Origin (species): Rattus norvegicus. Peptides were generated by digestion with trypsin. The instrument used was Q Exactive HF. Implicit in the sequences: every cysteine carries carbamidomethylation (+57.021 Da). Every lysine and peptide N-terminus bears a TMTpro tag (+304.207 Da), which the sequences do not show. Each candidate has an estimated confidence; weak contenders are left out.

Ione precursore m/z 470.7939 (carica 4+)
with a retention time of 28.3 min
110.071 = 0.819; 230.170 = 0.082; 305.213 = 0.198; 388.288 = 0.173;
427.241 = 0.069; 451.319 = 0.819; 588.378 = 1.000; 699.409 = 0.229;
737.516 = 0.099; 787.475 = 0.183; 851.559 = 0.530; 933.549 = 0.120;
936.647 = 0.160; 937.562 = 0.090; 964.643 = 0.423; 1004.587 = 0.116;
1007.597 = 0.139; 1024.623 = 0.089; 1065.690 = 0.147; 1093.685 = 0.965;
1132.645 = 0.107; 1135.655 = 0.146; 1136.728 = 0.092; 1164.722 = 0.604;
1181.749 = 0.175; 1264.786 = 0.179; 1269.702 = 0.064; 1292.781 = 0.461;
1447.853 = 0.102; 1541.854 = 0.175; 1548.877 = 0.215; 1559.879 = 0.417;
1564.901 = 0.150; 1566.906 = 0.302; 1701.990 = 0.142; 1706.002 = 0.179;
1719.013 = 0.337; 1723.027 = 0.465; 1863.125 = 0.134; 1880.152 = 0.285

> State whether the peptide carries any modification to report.
No reportable modification.

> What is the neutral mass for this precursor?
1879.146 Da, from (m/z − 1.00728) × 4.

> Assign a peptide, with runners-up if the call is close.
- KNLEAQHK (very strong, 99%)

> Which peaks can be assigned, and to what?
110.071 -> immonium H; 305.213 -> whole tag; 451.319 -> y1; 588.378 -> y2; 699.409 -> y3-NH3; 737.516 -> b1; 787.475 -> y4; 851.559 -> b2; 936.647 -> a3; 964.643 -> b3; 1065.690 -> a4; 1093.685 -> b4; 1136.728 -> a5; 1164.722 -> b5; 1264.786 -> a6; 1292.781 -> b6; 1880.152 -> precursor

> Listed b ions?
b1, b2, b3, b4, b5 and b6.

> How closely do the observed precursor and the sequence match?
Error +0.2 ppm vs. calculated m/z 470.7938.